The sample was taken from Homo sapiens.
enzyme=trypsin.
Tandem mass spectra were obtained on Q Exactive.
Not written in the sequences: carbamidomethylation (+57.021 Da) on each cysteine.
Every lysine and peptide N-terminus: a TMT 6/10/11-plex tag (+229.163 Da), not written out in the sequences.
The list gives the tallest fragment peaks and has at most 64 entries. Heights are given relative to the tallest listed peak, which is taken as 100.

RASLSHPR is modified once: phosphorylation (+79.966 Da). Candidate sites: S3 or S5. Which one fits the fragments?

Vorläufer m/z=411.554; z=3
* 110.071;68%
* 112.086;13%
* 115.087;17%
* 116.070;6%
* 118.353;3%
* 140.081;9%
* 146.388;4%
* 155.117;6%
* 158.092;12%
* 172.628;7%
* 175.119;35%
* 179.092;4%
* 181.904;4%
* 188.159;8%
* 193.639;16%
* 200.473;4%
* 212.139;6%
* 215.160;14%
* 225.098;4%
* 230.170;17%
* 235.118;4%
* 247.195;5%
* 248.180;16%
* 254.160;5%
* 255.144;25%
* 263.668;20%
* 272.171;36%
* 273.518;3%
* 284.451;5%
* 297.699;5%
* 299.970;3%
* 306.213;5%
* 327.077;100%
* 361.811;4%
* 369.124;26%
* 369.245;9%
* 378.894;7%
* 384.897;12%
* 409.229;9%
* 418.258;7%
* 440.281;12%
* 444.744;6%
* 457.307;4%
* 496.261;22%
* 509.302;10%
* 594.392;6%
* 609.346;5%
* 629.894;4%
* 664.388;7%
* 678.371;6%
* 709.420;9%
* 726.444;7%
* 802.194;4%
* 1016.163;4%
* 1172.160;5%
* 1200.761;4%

The site is S3: RAS(ph)LSHPR. Checked against y4 at 496.261 and y5 at 609.346: S3 fits, no fit for S5.

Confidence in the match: very high
Peak identities: imm H 110.071, y2 272.171, y1 175.119, y2-NH3 255.144, y4 496.261, b3-H3PO4^2 263.668, whole tag 230.170, b1^2 193.639, imm R-NH3 112.086, y1-NH3 158.092, b2-NH3 440.281, y3 409.229, b5-H3PO4 726.444, precursor-H3PO4^3 378.894, y6-H3PO4 678.371, y2-H2O 254.160, y5 609.346, b2 457.307, internal SH 225.098, internal HP 235.118